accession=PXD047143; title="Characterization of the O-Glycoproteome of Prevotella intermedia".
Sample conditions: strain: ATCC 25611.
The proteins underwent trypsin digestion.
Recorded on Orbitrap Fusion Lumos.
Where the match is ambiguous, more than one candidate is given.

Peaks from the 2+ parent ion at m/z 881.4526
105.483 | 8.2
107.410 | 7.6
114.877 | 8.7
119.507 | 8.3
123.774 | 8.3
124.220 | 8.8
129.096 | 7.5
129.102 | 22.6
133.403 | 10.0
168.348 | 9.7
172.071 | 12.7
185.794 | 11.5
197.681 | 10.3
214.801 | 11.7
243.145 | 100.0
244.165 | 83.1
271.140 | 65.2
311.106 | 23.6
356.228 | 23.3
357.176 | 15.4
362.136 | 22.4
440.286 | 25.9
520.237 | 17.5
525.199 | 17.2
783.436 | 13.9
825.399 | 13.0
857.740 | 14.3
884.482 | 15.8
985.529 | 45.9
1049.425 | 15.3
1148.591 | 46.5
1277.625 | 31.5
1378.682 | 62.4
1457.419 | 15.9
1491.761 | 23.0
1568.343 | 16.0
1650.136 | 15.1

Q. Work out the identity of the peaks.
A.
* 244.165 = y2 +PK
* 440.286 = y4 +PV
* 783.436 = y7 +NTQ
* 884.482 = y8 +T
* 985.529 = y9 +T
* 1148.591 = y10 +Y
* 1277.625 = y11 +E
* 1378.682 = y12 +T
* 1491.761 = y13 +I
* 172.071 = b3 +GGG
* 271.140 = b4 +V
* 129.102 = y1-H2O
* 243.145 = a4

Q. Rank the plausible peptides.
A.
- GGGVITEYTTNTQPVPK (prob. 99%)

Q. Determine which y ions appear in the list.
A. y2, y4, y7, y8, y9, y10, y11, y12 and y13.

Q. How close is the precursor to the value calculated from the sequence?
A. m/z (calc) = 881.4545; error = -2.2 ppm.

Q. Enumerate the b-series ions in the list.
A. b3 and b4.

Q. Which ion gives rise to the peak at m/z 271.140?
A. m/z 271.140 is due to b4, that is, the first 4 residues (GGGV), charge 1+.